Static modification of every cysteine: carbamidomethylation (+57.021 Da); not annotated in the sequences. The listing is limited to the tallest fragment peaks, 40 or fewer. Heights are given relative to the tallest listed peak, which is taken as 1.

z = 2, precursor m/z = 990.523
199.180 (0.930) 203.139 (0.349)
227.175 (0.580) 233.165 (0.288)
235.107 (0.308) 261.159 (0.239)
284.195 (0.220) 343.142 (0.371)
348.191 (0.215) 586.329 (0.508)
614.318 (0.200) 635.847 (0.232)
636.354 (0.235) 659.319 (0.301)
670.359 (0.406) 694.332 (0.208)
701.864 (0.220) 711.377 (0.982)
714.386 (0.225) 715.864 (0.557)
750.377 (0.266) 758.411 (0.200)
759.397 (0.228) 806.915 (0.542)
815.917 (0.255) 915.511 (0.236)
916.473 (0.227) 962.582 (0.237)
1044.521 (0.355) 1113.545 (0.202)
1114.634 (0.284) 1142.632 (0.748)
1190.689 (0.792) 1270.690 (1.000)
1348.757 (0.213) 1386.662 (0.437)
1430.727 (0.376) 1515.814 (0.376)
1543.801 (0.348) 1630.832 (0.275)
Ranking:
#1 IIGFDNVRQVQCISFIA (confident, 99%)
Elemental formula: C89H142N24O25S | Theoretical neutral mass: 1979.0299 Da
Fragment matches: a2 199.180, y2 203.139, b2 227.175, int FI-CO 233.165, int SF 235.107, int FI 261.159, b3 284.195, int ISF 348.191, b11²⁺ 635.847, b11²⁺ 13C 636.354, b12²⁺ 715.864, b7 759.397, b14-H2O²⁺ 806.915, b14²⁺ 815.917, b8 915.511, a10 1114.634, b10 1142.632, b11 1270.690, b12 1430.727, a13 1515.814, b13 1543.801, b14 1630.832

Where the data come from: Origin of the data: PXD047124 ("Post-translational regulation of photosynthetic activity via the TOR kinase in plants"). Source organism: Nicotiana benthamiana. Recorded for this sample: material: leaf; treatment: vehicle (DMSO). Digestion enzyme: trypsin. Mass spectrometer: Q Exactive. Fragmentation method: HCD.